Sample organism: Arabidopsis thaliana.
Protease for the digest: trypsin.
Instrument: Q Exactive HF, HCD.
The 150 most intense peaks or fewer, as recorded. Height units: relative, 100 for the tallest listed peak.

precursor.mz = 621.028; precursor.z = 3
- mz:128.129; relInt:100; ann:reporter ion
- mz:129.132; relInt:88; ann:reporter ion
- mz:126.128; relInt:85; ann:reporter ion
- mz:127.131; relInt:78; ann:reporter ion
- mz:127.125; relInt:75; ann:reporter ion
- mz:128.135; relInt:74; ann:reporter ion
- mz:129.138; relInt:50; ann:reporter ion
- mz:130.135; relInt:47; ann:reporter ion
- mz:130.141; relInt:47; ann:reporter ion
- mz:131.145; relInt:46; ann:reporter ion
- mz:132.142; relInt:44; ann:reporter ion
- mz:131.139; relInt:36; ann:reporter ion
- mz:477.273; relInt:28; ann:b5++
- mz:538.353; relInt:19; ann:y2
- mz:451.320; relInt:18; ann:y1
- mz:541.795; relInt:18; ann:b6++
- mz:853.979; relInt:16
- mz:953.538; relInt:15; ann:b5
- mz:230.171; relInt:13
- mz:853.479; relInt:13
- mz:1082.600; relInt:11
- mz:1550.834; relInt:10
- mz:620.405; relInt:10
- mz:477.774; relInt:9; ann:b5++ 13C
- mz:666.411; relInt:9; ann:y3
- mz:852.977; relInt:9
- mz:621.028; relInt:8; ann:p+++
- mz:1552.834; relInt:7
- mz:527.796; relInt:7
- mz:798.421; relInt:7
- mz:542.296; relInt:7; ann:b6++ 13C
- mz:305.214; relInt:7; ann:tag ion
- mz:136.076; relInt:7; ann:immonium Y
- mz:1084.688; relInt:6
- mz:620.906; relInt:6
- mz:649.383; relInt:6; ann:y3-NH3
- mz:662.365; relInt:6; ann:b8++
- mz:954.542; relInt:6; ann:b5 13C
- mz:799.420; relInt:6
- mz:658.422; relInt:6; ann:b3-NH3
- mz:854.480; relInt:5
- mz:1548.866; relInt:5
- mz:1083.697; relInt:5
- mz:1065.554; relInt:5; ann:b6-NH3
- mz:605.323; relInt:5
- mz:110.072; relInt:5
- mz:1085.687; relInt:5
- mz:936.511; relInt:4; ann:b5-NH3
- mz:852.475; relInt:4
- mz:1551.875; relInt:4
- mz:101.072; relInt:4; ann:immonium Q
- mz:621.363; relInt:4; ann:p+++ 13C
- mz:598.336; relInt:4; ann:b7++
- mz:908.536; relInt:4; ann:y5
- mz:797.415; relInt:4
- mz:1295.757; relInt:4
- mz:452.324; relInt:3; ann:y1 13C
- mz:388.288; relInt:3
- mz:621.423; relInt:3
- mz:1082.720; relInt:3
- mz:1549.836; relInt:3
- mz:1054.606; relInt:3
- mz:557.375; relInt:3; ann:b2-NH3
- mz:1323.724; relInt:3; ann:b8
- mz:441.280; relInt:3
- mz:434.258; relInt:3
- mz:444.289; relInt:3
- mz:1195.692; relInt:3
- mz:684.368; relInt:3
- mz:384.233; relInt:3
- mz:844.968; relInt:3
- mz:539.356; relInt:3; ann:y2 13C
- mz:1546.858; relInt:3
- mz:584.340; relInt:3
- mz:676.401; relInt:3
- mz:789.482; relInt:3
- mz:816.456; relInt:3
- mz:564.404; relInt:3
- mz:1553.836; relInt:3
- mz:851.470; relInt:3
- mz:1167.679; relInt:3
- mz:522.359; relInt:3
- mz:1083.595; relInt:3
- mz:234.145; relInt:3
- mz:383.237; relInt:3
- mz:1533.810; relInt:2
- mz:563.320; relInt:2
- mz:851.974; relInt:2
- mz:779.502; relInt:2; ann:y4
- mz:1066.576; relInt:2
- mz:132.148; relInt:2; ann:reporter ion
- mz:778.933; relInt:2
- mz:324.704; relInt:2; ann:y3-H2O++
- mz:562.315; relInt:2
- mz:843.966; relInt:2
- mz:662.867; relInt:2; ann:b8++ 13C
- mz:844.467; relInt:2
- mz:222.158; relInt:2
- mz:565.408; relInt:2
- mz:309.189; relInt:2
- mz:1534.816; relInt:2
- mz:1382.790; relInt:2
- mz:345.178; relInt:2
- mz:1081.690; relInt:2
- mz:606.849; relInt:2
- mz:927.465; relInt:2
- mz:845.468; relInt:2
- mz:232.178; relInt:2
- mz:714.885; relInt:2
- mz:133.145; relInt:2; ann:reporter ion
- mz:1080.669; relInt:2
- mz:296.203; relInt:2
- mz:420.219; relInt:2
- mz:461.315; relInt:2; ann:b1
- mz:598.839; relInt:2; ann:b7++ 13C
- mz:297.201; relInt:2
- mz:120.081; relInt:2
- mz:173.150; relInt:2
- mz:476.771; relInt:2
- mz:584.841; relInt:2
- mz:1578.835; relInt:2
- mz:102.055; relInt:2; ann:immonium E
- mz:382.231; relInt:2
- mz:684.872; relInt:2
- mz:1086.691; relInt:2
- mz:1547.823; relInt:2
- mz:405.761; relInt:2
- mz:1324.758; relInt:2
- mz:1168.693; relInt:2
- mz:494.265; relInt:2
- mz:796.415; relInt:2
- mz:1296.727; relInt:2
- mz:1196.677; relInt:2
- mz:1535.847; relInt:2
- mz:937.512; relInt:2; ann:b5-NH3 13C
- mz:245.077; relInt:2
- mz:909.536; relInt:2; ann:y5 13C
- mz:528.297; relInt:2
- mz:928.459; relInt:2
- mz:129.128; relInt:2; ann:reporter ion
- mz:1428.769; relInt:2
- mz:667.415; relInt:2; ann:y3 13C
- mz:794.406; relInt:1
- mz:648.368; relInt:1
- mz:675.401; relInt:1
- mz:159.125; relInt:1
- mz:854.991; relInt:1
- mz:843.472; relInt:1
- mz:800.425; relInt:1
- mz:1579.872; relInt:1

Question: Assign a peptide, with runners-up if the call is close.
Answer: [+304.2071]-RLTYDEIQSK[+304.2071]
Reliability: 0.99
Alternative assignments: n/a